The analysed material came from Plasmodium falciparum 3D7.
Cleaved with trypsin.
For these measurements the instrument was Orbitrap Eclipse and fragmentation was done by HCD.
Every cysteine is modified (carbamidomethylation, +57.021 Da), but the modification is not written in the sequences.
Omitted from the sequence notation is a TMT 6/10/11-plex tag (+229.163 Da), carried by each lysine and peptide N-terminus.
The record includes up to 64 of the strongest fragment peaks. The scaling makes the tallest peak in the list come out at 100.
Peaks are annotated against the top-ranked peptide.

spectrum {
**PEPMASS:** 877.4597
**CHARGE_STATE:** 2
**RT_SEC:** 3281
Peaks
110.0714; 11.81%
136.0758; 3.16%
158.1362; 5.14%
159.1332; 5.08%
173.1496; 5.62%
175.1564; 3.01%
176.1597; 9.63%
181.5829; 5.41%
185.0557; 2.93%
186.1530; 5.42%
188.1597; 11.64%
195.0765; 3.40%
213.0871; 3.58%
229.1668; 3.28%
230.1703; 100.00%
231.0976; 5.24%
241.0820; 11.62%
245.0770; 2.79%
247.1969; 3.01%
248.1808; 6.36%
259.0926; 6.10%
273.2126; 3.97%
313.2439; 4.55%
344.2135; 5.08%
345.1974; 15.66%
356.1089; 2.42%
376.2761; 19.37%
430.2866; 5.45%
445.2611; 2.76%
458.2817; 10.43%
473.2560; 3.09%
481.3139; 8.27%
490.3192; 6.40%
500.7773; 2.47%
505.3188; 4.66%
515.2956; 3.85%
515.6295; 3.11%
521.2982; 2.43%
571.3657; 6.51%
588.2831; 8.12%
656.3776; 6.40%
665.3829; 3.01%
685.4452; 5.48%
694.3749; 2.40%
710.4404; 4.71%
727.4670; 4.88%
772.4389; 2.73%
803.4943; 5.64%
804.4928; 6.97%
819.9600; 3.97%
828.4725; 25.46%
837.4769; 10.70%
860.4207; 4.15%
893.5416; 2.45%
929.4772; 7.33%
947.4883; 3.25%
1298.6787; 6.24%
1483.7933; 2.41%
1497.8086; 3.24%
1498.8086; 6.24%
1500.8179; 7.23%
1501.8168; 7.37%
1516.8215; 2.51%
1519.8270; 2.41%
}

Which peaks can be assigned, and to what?
y_1 +K: 376.2761
y_2 +E: 505.3188
b_1 +D: 345.1974
b_2 +I: 458.2817
b_3 +I: 571.3657
b_4 +R: 727.4670
y_6-98: 929.4772
y_9-98^2: 656.3776
b_4-17: 710.4404
b_6-98: 893.5416
a_2: 430.2866
p-98^2: 828.4725
intact tag: 230.1703

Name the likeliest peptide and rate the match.
DIIRPS(ph)EEEK
Confidence in the match: very high
Other contenders: none

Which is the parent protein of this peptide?
ubiquitinyl hydrolase 1 (PF3D7_1408700, Q8IM09), residues 1366 to 1375.